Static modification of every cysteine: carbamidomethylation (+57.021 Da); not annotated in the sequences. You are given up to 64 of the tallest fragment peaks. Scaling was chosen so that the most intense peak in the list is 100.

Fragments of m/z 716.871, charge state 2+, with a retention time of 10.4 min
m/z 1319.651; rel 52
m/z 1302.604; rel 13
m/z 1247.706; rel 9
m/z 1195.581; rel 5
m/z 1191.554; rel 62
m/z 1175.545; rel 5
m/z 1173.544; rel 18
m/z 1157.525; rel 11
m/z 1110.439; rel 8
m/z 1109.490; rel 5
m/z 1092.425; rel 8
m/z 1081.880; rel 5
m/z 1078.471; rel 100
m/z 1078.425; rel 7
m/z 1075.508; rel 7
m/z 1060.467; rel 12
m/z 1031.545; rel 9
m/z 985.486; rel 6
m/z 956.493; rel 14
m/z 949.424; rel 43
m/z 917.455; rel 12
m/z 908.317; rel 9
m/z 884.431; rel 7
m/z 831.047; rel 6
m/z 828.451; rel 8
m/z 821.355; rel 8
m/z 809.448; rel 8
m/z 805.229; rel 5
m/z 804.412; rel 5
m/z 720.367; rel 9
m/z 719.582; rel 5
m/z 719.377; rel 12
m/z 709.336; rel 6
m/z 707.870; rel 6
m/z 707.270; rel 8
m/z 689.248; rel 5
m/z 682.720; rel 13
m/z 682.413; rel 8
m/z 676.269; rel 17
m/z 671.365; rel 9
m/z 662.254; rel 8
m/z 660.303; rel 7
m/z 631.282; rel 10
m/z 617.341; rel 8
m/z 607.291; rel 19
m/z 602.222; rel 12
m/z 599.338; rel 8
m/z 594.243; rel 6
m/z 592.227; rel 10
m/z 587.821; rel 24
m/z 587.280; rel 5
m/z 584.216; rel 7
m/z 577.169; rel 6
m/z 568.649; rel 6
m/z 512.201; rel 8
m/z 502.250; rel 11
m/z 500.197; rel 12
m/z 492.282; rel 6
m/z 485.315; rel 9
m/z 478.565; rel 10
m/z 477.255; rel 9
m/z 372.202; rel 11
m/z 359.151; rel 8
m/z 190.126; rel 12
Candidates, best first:
* LKLEDDIEGCLK - 0.99
Theoretical neutral mass: 1431.7279 Da
Bond coverage: 8 of 11
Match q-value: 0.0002
Taxon: Mus musculus
Residues whose order the peaks leave open: I7-E8, G9-C10, L11-K12
Explained peaks: 477.255: y4; 587.280: b10(2+); 599.338: b5; 707.870: parent-H2O(2+); 719.377: y6; 809.448: b7-H2O; 949.424: y8; 956.493: b8; 1060.467: y9-H2O; 1078.471: y9; 1173.544: b10; 1191.554: y10; 1319.651: y11

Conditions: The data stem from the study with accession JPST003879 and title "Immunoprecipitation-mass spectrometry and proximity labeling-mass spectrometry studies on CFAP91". The sample is from Mus musculus. Conditions of this sample: method: nanoLC-MS/MS, timsTOF Pro. The peptides come from proteins digested with trypsin.